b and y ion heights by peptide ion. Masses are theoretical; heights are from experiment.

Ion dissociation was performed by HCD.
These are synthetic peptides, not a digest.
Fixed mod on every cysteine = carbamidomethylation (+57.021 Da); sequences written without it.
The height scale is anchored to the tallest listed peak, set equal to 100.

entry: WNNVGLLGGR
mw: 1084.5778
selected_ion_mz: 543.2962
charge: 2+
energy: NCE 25
mz: [175.1190,232.1404,289.1619,301.1295,393.2350,402.2459,415.1725,514.2408,515.3300,571.2623,572.3515,671.4199,684.3464,785.4628,797.4304,899.5057,911.4734]
intensity: [2,2,19,30,4,16,19,14,8,2,100,22,2,54,1,21,3]
annotation: ["y1","y2","y3","b2","y8^2","y4","b3","b4","y5","b5","y6","y7","b6","y8","b7","y9","b9"]

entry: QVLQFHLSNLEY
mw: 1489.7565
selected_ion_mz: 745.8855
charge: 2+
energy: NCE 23
mz: [182.0812,228.1343,311.1237,341.2183,424.2078,469.2769,534.2853,538.2507,590.8273,616.3453,625.2828,655.3486,738.3668,753.4042,866.4883,875.4258,953.5203,1022.4942,1067.5632,1150.5527,1180.6473,1263.6368,1309.6899,1362.7052]
intensity: [25,32,23,12,7,6,15,3,29,3,3,100,3,5,7,9,12,15,12,15,33,38,11,2]
annotation: ["y1","b2","y2","b3","y3","b4","b9^2","y4","b10^2","b5","y5","b11^2","y6","b6","b7","y7","b8","y8","b9","y9","b10","y10","b11","y11"]

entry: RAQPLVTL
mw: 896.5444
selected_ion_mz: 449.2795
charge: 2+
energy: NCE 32
mz: [132.1019,227.1321,228.1455,233.1496,283.6741,332.2180,356.2041,383.7321,453.2568,542.3548,566.3409,665.4093,766.4570]
intensity: [38,13,4,75,7,2,87,8,4,1,91,100,23]
annotation: ["y1","b4^2","b2","y2","b5^2","y3","b3","b7^2","b4","y5","b5","b6","b7"]

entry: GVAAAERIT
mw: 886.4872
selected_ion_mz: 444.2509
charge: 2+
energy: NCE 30
mz: [120.0655,157.0972,228.1343,233.1496,295.1689,299.1714,328.1797,330.6874,366.2060,370.2085,389.2507,499.2511,518.2933,589.3304,655.3522,660.3675,731.4046,768.4363]
intensity: [17,53,40,2,5,9,3,4,4,2,8,6,26,87,11,68,100,7]
annotation: ["y1","b2","b3","y2","y5^2","b4","b7^2","y6^2","y7^2","b5","y3","b6","y4","y5","b7","y6","y7","b8"]

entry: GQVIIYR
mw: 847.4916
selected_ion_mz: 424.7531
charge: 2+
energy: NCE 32
mz: [175.1190,186.0873,285.1557,338.1823,451.2664,564.3504,663.4188]
intensity: [65,80,11,23,58,100,93]
annotation: ["y1","b2","b3","y2","y3","y4","y5"]

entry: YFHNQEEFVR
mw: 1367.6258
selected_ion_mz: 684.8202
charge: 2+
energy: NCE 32
mz: [175.1190,274.1874,311.1390,404.2034,421.2558,448.1979,529.7543,550.2984,562.2408,603.2885,679.3409,690.2994,807.3995,819.3420,921.4424,948.3846,1058.5013,1095.4530,1205.5698]
intensity: [11,2,2,3,8,21,100,9,4,16,12,2,20,1,58,2,20,1,1]
annotation: ["y1","y2","b2","y6^2","y3","b3","y8^2","y4","b4","y9^2","y5","b5","y6","b6","y7","b7","y8","b8","y9"]

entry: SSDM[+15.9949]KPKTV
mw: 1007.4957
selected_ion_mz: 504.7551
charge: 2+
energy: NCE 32
mz: [118.0863,175.0713,219.1339,290.0983,347.2289,360.2097,417.7231,437.1337,444.2816,446.2157,461.2391,572.3766,719.4120,790.3763,834.4390]
intensity: [24,56,79,29,14,24,26,20,100,42,33,40,27,28,42]
annotation: ["y1","b2","y2","b3","y3","y6^2","y7^2","b4","y4","b8^2","y8^2","y5","y6","b7","y7"]

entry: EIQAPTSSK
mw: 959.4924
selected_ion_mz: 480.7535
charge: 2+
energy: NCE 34
mz: [147.1128,234.1448,243.1339,260.1423,321.1768,371.1925,422.2245,519.2773,590.3144,718.3730]
intensity: [12,15,6,16,24,4,13,100,56,19]
annotation: ["y1","y2","b2","y5^2","y3","b3","y4","y5","y6","y7"]